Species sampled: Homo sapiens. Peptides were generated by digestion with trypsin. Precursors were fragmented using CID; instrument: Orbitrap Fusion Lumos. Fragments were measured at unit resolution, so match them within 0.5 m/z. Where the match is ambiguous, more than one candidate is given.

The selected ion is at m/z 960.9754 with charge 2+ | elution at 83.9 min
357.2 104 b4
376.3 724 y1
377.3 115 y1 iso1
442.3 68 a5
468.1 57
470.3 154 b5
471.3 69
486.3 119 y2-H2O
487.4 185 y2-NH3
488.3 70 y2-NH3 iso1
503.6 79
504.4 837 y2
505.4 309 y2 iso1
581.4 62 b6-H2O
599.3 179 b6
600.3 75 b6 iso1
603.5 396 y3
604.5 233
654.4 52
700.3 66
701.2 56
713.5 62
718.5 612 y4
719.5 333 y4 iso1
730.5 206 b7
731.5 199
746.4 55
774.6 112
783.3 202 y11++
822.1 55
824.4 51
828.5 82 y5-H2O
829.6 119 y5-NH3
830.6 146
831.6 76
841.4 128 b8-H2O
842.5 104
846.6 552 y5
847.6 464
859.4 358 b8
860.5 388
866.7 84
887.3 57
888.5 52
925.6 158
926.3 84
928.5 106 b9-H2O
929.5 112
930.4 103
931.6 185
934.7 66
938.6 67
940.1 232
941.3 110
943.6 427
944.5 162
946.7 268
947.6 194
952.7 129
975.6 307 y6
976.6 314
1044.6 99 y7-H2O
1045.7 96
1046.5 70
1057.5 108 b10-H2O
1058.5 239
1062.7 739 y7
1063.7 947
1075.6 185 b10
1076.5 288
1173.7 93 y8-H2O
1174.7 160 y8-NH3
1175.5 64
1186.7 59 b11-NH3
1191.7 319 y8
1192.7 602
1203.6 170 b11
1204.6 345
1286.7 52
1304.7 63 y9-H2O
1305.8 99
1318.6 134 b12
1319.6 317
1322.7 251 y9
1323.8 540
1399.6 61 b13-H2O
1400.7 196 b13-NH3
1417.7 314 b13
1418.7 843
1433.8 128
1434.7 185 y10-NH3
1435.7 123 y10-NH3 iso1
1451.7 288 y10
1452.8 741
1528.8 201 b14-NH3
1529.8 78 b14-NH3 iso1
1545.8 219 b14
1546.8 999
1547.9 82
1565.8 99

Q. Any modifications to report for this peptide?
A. Yes, it carries a TMT 6/10/11-plex tag on K15.

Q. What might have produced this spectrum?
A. GDALIEMESEQDVQK[+229.1629] - 99%